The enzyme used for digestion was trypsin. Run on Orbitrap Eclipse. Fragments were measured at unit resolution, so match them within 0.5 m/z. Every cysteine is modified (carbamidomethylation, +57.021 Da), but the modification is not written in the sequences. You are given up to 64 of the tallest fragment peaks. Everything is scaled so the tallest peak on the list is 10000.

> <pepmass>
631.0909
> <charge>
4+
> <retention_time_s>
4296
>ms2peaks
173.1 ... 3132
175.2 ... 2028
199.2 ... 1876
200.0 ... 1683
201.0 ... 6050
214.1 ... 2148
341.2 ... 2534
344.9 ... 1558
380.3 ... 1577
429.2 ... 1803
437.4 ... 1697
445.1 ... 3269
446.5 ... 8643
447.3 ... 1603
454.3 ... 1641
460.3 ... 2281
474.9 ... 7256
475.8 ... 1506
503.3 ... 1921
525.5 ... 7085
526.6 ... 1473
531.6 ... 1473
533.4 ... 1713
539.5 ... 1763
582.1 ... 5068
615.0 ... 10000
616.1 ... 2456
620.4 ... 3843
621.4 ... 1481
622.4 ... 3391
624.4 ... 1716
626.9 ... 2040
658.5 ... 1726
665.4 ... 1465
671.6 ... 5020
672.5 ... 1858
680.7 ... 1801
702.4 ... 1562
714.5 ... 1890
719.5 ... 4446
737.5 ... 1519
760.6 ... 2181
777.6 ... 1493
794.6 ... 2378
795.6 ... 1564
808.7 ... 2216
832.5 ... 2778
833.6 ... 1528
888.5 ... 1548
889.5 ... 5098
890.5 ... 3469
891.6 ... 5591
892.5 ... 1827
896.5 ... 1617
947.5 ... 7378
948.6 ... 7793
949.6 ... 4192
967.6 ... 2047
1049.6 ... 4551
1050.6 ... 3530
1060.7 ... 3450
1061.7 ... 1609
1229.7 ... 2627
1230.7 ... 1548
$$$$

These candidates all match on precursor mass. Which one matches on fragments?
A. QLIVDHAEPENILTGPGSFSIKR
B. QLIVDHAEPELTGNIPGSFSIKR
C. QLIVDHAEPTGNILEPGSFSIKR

A, sequence QLIVDHAEPENILTGPGSFSIKR. b and y ions matched in the spectrum: 17 for A, 14 for B and 15 for C.

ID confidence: 0.99
Peak labels: 175.2 y1; 214.1 a2; 446.5 y8++; 454.3 b4; 474.9 y9++; 503.3 y4; 525.5 y10++; 539.5 y15+++; 582.1 y11++; 615.0 b11-H2O++; 626.9 precursor-H2O++++; 671.6 b12-H2O++; 680.7 b12++; 737.5 y6; 794.6 y7; 795.6 y7 M+1; 808.7 y15++; 888.5 b8-H2O; 889.5 b8-NH3; 890.5 b8-NH3 M+1; 891.6 y8; 892.5 y8 M+1; 948.6 y9; 949.6 y9 M+1; 1049.6 y10; 1050.6 y10 M+1